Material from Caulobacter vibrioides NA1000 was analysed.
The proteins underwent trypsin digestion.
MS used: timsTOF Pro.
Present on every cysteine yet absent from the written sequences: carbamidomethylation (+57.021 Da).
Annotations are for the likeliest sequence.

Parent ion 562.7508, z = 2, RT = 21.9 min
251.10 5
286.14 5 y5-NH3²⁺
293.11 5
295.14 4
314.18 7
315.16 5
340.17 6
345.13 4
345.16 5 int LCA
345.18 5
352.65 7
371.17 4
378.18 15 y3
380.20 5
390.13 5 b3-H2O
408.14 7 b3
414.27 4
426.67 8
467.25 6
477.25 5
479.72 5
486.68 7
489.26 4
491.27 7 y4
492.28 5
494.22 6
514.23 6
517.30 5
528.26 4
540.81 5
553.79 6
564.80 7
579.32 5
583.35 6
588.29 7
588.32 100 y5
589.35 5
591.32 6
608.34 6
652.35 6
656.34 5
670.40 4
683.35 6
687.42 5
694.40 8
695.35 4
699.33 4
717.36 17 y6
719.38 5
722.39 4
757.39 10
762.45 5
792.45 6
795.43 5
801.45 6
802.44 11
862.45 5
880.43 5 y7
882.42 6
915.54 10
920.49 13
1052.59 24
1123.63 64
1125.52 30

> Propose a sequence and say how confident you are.
EDYEPLCAK, very high, 99%

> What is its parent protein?
Uncharacterized protein (CCNA_00236, A0A0H3C339), residues 472 to 480.